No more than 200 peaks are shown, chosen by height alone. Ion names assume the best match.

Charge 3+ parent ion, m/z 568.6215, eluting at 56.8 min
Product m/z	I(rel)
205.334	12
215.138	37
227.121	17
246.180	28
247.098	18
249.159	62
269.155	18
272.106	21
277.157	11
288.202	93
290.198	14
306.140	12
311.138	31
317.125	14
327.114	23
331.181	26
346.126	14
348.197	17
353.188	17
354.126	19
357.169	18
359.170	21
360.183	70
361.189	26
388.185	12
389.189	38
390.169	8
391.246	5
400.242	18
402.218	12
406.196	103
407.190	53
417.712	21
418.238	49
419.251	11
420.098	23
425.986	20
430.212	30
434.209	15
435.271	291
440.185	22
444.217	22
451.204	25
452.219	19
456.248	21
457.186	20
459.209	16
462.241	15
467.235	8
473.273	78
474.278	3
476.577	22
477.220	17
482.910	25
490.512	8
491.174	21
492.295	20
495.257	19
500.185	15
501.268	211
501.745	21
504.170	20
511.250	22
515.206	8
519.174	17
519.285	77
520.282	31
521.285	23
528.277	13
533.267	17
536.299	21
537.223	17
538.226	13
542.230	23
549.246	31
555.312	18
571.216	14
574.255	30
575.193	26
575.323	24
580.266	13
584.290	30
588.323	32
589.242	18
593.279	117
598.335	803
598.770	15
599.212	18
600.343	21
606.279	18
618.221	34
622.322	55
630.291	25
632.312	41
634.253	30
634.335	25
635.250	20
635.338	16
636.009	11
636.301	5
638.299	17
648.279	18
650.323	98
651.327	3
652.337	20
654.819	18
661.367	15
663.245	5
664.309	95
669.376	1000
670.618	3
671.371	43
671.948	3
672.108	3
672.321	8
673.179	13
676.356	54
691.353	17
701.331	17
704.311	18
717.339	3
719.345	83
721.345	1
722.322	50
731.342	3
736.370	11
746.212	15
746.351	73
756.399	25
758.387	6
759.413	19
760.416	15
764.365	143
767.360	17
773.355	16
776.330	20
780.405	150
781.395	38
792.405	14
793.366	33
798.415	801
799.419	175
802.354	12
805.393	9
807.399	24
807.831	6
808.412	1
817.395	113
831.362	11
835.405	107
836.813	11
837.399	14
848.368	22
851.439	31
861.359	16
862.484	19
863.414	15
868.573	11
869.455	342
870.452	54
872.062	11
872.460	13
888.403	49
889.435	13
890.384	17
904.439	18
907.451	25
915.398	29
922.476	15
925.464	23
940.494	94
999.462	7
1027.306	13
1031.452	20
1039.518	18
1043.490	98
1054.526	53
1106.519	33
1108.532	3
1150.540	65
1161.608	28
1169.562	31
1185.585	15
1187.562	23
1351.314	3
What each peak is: 288.202 = y2 | 435.271 = y3 | 598.335 = y4 | 669.376 = y5 | 798.415 = y6 | 869.455 = y7 | 940.494 = y8 | 1054.526 = y9 | 1185.585 = y10 | 593.279 = y10++ | 406.196 = b3 | 519.285 = b4 | 650.323 = b5 | 764.365 = b6 | 835.405 = b7 | 1106.519 = b10 | 418.238 = y3-NH3 | 652.337 = y5-NH3 | 780.405 = y6-H2O | 781.395 = y6-NH3 | 851.439 = y7-H2O | 922.476 = y8-H2O | 462.241 = y8-NH3++ | 584.290 = y10-H2O++ | 388.185 = b3-H2O | 501.268 = b4-H2O | 632.312 = b5-H2O | 746.351 = b6-H2O | 817.395 = b7-H2O | 215.138 = a2 | 736.370 = a6 | 249.159 = internal-IY-CO | 277.157 = internal-IY | 311.138 = internal-YF | 430.212 = internal-LMNA | 495.257 = internal-AYFL | 651.327 = b5 iso1 | 799.419 = y6 iso1 | 870.452 = y7 iso1
Suggested sequence: EIYLMNAAEAYFLR
Estimated probability: 99%
Molecular formula: C79H118N18O22S
Theoretical neutral mass: 1702.8389 Da
Intensity explained: 64%
Bond coverage: 10 of 13
Order taken from the database: E1-Y3, L13-R14

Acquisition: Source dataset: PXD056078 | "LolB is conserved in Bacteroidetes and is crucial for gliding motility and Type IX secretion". Biological source: Flavobacterium johnsoniae. Digestion of the proteins employed trypsin. Instrument = timsTOF Pro.